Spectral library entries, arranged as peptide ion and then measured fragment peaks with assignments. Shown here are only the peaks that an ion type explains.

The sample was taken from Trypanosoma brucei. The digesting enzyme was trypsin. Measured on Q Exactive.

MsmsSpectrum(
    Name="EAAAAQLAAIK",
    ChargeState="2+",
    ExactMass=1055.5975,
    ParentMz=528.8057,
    data=[
    (84.045, 201, "immonium E-H2O"),
    (84.081, 246, "immonium K-NH3"),
    (86.097, 1000, "immonium L/I"),
    (101.071, 159, "immonium Q"),
    (102.055, 161, "a1"),
    (129.102, 303, "y1-H2O"),
    (130.086, 138, "y1-NH3"),
    (147.112, 237, "y1"),
    (173.093, 228, "a2"),
    (183.075, 105, "b2-H2O"),
    (201.086, 151, "b2"),
    (214.119, 26, "int AAA"),
    (242.184, 17, "y2-H2O"),
    (254.114, 153, "b3-H2O"),
    (256.166, 49, "int LAA"),
    (260.195, 105, "y2"),
    (271.141, 26, "int AAQ"),
    (272.126, 24, "b3"),
    (313.187, 78, "int AQL"),
    (325.154, 118, "b4-H2O"),
    (331.231, 66, "y3"),
    (343.167, 19, "b4"),
    (396.185, 52, "b5-H2O"),
    (402.267, 62, "y4"),
    (515.351, 67, "y5"),
    (643.418, 23, "y6"),
    (714.456, 84, "y7"),
    (785.492, 50, "y8"),
    (856.514, 20, "y9")
]
)
Match probability: 0.99

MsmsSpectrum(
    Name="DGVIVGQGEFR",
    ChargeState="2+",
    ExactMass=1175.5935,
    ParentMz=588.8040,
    data=[
    (84.045, 140, "immonium E-H2O"),
    (86.097, 1000, "immonium L/I"),
    (101.072, 37, "immonium Q"),
    (102.055, 37, "immonium E"),
    (112.088, 41, "immonium R-NH3"),
    (120.081, 254, "immonium F"),
    (145.061, 39, "a2"),
    (158.092, 147, "y1-NH3"),
    (173.056, 75, "b2"),
    (175.120, 258, "y1"),
    (244.130, 170, "a3"),
    (272.126, 538, "b3"),
    (322.187, 58, "y2"),
    (385.207, 52, "b4"),
    (693.331, 412, "y6"),
    (792.386, 350, "y7"),
    (905.473, 211, "y8")
]
)
Match probability: 0.98

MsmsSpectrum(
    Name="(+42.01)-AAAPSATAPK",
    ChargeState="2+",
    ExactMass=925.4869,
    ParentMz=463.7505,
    data=[
    (70.066, 532, "immonium P"),
    (74.061, 44, "immonium T"),
    (84.081, 201, "immonium K-NH3"),
    (86.060, 52, "a1"),
    (101.108, 13, "immonium K"),
    (114.055, 92, "b1"),
    (129.102, 212, "y1-H2O"),
    (130.086, 67, "y1-NH3"),
    (147.112, 109, "y1"),
    (157.098, 90, "a2"),
    (167.079, 11, "b2-H2O"),
    (185.091, 1000, "b2"),
    (226.119, 24, "int ATA-H2O"),
    (226.155, 47, "y2-H2O"),
    (228.135, 52, "a3"),
    (238.119, 81, "b3-H2O"),
    (244.130, 11, "int ATA"),
    (244.166, 271, "y2"),
    (256.128, 116, "b3"),
    (315.200, 54, "y3"),
    (336.192, 162, "y7²⁺"),
    (416.250, 30, "y4"),
    (428.212, 61, "int PSATA"),
    (487.293, 41, "y5"),
    (574.323, 83, "y6"),
    (671.370, 177, "y7"),
    (742.398, 11, "y8")
]
)
Match probability: 0.99